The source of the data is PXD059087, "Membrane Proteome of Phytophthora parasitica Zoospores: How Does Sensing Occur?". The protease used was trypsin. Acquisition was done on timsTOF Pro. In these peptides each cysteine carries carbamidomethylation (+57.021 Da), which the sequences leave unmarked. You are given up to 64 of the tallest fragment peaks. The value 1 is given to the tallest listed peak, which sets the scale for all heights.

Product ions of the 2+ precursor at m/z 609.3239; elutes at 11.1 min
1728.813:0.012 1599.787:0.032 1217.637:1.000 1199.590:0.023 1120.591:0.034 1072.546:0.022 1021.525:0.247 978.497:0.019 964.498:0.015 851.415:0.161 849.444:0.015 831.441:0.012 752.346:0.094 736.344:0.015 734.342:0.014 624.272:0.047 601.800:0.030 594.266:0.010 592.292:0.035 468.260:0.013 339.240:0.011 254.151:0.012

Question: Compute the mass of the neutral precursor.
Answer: 1216.633 Da, the result of (m/z minus 1.00728) times 2.

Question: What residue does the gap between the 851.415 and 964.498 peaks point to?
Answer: The gap amounts to 113.083; the matching residue is leucine or isoleucine (L/I) at residue mass 113.084.

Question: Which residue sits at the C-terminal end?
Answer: Lysine, K.

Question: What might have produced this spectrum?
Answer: PVGIVQSTSSDK
Estimated probability: 99%

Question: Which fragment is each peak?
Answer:
mz,ion
254.151,b3
734.342,y7-H2O
752.346,y7
851.415,y8
964.498,y9
1021.525,y10
1120.591,y11
1217.637,parent